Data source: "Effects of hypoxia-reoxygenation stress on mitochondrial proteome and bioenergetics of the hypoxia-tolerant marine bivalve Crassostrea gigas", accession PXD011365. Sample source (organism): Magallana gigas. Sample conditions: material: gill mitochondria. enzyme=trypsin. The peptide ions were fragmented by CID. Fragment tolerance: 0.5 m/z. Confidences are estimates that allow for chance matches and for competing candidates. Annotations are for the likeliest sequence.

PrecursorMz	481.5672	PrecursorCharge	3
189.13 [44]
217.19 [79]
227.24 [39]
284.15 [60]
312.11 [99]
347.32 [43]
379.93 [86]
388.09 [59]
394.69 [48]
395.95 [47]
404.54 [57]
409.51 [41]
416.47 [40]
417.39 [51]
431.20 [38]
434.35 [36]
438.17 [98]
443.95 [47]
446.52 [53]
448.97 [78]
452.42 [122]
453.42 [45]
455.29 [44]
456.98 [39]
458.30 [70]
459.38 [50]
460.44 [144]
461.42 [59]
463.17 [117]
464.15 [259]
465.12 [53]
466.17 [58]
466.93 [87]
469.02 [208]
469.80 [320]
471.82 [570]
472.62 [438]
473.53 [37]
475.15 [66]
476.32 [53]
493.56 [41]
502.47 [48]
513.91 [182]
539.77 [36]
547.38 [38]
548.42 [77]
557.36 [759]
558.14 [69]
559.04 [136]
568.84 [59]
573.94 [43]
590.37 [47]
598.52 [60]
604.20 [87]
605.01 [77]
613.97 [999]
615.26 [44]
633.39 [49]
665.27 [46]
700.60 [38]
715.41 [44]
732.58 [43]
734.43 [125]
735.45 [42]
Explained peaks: y3 (347.32), y5 (547.38), y8(2+) (464.15), y9(2+) (513.91), y10(2+) (557.36), y11(2+) (613.97), b2 (217.19), b3-18 (312.11), a2 (189.13)
Best hit: DTISVHQDAETAR
Confidence: 99%
Modified residues: none
Precursor error: +0.0 ppm
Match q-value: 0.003
Observed mass: 1441.680 Da